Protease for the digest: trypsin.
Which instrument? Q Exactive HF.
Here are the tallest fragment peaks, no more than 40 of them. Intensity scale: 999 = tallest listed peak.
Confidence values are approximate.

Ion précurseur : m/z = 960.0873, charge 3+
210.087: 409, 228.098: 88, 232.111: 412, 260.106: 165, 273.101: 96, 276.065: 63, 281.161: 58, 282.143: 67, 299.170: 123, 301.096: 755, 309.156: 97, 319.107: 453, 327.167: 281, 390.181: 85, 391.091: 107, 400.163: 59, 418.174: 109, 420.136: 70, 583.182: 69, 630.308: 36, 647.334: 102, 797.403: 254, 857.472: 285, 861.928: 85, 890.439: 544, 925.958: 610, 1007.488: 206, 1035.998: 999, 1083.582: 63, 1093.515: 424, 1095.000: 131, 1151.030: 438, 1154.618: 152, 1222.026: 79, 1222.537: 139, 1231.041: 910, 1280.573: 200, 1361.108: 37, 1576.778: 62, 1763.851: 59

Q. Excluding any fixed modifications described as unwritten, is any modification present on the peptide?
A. Yes, record carbamidomethylation on C3, carbamidomethylation on C5 and carbamidomethylation on C14.

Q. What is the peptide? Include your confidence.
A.
1. GTC[Carbamidomethyl]VC[Carbamidomethyl]DDGYAGEYC[Carbamidomethyl]VASRPLPMMLR (confident, 99%)

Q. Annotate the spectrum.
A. {"647.334": "y5", "857.472": "y7 +PL", "797.403": "y13^2", "861.928": "y14^2 +E", "890.439": "y15^2 +G", "925.958": "y16^2 +A", "1007.488": "y17^2 +Y", "1035.998": "y18^2 +G", "1093.515": "y19^2 +D", "1151.030": "y20^2 +D", "1231.041": "y21^2 +C[Carbamidomethyl]", "1280.573": "y22^2 +V", "319.107": "b3 +GTC[Carbamidomethyl]", "418.174": "b4 +V", "630.308": "y5-NH3", "1083.582": "y9-NH3", "1154.618": "y10-NH3", "1576.778": "y13-NH3", "1222.026": "y21-H2O^2", "1222.537": "y21-NH3^2", "301.096": "b3-H2O", "400.163": "b4-H2O", "390.181": "a4", "232.111": "internal-C[Carbamidomethyl]V-CO", "260.106": "internal-C[Carbamidomethyl]V", "276.065": "internal-C[Carbamidomethyl]D", "391.091": "internal-C[Carbamidomethyl]DD", "420.136": "internal-C[Carbamidomethyl]VC[Carbamidomethyl]"}

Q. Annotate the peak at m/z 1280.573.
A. m/z 1280.573 = y22^2; the last 22 residues (VCDDGYAGEYCVASRPLPMMLR), charge 2+.

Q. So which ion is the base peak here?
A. m/z 1035.998, ion y18^2, the last 18 residues (GYAGEYCVASRPLPMMLR), charge 2+.